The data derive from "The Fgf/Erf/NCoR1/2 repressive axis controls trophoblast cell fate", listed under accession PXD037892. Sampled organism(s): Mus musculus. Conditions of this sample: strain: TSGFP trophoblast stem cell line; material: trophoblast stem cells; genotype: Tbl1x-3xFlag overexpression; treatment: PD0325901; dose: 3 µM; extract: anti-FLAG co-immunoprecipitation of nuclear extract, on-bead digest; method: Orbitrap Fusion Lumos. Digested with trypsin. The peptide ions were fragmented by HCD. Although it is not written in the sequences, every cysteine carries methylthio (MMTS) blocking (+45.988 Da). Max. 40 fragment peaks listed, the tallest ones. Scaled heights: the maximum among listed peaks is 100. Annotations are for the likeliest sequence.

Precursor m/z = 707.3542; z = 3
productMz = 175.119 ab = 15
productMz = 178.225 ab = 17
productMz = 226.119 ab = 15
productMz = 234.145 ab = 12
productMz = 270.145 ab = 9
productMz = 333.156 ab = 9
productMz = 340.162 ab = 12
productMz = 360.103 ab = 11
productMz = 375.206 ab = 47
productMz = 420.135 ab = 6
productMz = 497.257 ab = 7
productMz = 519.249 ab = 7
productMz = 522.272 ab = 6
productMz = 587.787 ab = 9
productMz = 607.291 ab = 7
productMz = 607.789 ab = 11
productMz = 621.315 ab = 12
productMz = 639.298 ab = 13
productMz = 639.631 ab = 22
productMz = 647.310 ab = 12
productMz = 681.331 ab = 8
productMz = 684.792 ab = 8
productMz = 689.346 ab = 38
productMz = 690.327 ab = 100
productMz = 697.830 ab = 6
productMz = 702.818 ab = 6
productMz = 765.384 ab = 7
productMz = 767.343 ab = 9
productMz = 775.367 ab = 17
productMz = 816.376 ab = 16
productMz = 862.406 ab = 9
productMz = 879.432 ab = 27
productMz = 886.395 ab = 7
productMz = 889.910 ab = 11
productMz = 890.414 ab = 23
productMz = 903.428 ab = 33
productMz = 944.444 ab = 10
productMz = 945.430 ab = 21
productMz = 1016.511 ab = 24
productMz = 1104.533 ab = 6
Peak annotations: 175.119 is y1 | 340.162 is QNP internal | 519.249 is y4 | 621.315 is y10^2+ | 647.310 is y5 | 765.384 is b7 | 775.367 is y6 | 862.406 is b8-17 | 879.432 is b8 | 886.395 is y7-17 | 903.428 is y7 | 1016.511 is y8 | 1104.533 is b10
Suggested sequence: TPHSTLQNPQIQQQESQR 0.90
PTMs: none
Formula: C87H142N30O32
Bond coverage: 8 of 17
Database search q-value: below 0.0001
Taxon: Mus musculus